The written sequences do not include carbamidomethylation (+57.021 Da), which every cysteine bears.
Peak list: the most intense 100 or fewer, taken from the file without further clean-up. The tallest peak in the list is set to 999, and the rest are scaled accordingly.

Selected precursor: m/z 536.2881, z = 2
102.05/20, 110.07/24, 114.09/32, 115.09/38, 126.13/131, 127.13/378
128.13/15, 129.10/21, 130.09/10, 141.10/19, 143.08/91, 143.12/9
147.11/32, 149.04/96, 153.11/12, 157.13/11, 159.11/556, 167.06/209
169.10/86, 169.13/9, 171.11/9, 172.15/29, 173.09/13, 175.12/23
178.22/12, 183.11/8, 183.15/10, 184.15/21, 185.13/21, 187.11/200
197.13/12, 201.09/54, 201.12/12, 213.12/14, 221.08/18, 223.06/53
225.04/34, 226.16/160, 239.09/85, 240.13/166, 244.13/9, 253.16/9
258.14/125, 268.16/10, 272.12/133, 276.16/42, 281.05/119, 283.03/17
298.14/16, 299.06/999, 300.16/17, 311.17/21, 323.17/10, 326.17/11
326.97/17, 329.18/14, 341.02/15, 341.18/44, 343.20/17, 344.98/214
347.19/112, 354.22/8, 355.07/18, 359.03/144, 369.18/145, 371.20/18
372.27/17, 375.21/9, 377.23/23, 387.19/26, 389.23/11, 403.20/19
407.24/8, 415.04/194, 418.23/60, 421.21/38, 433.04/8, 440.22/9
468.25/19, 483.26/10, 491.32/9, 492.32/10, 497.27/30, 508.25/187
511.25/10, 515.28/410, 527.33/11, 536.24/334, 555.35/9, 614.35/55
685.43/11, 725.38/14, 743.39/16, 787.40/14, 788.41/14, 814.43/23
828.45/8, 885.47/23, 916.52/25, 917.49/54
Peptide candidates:
* SVAAEVPAAEK (0.99)
Elemental formula: C46H78N12O17 | From protein: Pyruvate carboxylase (KCV87_26065, A0AA45R2K7) | Order not fixed by the main ion series: S1-V2
Peaks accounted for:
ion	m/z
imm E	102.05
y(1)-18	129.10
y(1)-17	130.09
y(1)	147.11
a(2)	159.11
b(2)-18	169.10
b(2)	187.11
b(3)-18	240.13
b(3)	258.14
int(VPA)	268.16
int(AAE)	272.12
y(2)	276.16
int(AEV)	300.16
b(4)-18	311.17
int(EVP)	326.17
b(4)	329.18
y(3)	347.19
int(PAAE)	369.18
y(4)	418.23
b(5)-18	440.22
y(5)-18	497.27
y(5)	515.28
y(6)	614.35
b(8)	725.38
y(7)	743.39
y(8)	814.43
y(9)	885.47

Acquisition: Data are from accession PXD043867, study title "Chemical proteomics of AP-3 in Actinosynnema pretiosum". The biological source of the sample is Actinosynnema pretiosum. Sample conditions: strain: ATCC 31280; material: mycelium cell lysate; genotype: wild type; extract: photoaffinity probe pull-down, streptavidin enrichment; tmt mix: dead-YNE control probe (126) and QG-YNE AP-3 probe (127). Digest: trypsin. Tandem mass spectra were obtained on Orbitrap Fusion Lumos by means of HCD fragmentation.